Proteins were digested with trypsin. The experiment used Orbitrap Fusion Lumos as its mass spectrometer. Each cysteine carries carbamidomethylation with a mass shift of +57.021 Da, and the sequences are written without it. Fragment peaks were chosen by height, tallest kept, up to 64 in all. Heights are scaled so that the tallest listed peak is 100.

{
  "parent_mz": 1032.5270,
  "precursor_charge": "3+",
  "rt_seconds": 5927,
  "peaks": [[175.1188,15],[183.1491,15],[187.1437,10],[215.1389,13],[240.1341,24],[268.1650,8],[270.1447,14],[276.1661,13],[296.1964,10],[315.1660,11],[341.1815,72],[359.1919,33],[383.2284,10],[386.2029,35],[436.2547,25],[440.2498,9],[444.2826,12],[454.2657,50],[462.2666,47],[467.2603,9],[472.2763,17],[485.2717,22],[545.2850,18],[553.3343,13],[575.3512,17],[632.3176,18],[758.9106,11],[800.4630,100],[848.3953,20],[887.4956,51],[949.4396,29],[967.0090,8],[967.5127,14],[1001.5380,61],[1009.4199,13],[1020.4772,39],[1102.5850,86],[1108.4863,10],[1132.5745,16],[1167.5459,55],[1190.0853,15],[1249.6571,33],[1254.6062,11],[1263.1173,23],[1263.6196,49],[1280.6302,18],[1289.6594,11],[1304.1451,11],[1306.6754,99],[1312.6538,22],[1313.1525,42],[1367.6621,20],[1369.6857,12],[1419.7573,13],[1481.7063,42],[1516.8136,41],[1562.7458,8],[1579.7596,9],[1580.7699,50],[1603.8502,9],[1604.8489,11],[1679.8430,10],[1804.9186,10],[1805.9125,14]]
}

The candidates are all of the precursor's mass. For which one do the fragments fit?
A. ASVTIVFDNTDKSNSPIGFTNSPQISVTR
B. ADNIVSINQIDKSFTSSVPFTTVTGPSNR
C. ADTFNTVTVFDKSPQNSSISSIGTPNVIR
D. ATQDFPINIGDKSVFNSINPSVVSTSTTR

Candidate A: ASVTIVFDNTDKSNSPIGFTNSPQISVTR. Compare the matched b and y ions: 21 for A, 1 for B, 1 for C and 2 for D.

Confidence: 99%
Fragment assignments: y1 (175.1188), y2 (276.1661), y4 (462.2666), y5 (575.3512), y7 (800.4630), y8 (887.4956), y9 (1001.5380), y10 (1102.5850), y11 (1249.6571), y12 (1306.6754), y13 (1419.7573), y14 (1516.8136), y14²⁺ (758.9106), y15 (1603.8502), y17 (1804.9186), y18²⁺ (967.0090), y23²⁺ (1263.1173), y24²⁺ (1312.6538), b4 (359.1919), b5 (472.2763), b15 (1579.7596), y12-NH3 (1289.6594), y23-NH3²⁺ (1254.6062), y24-NH3²⁺ (1304.1451), b3-H2O (240.1341), b4-H2O (341.1815), b5-H2O (454.2657), b6-H2O (553.3343), b15-NH3 (1562.7458), a5 (444.2826), internal TI-CO (187.1437), internal TI (215.1389), internal PIG (268.1650), y18²⁺ M+1 (967.5127), y23²⁺ M+1 (1263.6196), y24²⁺ M+1 (1313.1525), y15 M+1 (1604.8489), y17 M+1 (1805.9125)